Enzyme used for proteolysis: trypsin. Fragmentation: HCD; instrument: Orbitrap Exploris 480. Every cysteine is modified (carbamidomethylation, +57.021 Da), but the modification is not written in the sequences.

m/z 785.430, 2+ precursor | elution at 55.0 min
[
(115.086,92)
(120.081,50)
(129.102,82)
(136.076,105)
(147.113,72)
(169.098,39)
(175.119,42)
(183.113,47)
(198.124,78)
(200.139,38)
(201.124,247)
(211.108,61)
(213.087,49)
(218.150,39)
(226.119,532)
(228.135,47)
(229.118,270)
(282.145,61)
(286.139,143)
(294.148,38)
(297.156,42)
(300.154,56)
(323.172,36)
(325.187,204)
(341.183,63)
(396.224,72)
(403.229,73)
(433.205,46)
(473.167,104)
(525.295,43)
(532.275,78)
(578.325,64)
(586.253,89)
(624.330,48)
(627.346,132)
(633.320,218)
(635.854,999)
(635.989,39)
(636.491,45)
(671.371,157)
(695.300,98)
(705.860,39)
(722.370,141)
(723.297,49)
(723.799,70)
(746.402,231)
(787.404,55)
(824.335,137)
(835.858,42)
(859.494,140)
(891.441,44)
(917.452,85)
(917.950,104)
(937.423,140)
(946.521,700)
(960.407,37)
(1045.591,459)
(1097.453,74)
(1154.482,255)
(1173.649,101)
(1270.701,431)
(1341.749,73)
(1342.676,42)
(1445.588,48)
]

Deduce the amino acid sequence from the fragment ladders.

The 2+ precursor ion, m/z 785.430, has neutral mass 1568.845 Da.

Stepping through the y ions from the C-terminus, beginning from water plus a proton (19.018):
y1 147.113: +128.095 = K
y2 218.150: +71.037 = A
y(n) 403.229: +185.079 = a gap consistent with A + N, or G + Q
y(n) 532.275: +129.046 = E
y(n) 633.320: +101.045 = T
y(n) 746.402: +113.082 = L/I
y(n) 859.494: +113.092 = L/I
y(n) 946.521: +87.027 = S
y(n) 1045.591: +99.070 = V
y(n) 1173.649: +128.058 = Q
y(n) 1270.701: +97.052 = P
y(n) 1341.749: +71.048 = A
Remainder from the last y ion to MH+: 228.10 = a gap consistent with D + L/I, or E + V, or M + P, or N + N

b ladder (N-terminus first), start = proton (1.007):
b2 229.118: +228.111 = a gap consistent with D + L/I, or E + V, or M + P
b3 300.154: +71.036 = A
b(n) 624.330: +324.176 = a gap, left open

These steps get as far as {228.111}APQVSLLTE{185.079}AK, leaving the gaps open. L stands for leucine or isoleucine, which have the same mass.

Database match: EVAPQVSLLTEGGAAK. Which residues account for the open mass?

228.111: EV, 228.111 by calculation
185.079: GGA, 185.080 by calculation
Its calculated mass is 1568.841 Da, and the precursor gives 1568.845.

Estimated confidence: very strong
Peak identities: 147.113 y1, 218.150 y2, 403.229 y5, 532.275 y6, 633.320 y7, 746.402 y8, 859.494 y9, 946.521 y10, 1045.591 y11, 1173.649 y12, 1270.701 y13, 635.854 y13²⁺, 1341.749 y14, 671.371 y14²⁺, 229.118 b2, 300.154 b3, 624.330 b6, 129.102 y1-H2O, 200.139 y2-H2O, 578.325 y12-H2O²⁺, 627.346 y13-NH3²⁺, 211.108 b2-H2O, 282.145 b3-H2O, 201.124 a2, 169.098 AP internal, 198.124 PQ-CO internal, 226.119 PQ internal, 228.135 QV internal, 297.156 APQ internal, 325.187 PQV internal, 396.224 VAPQ internal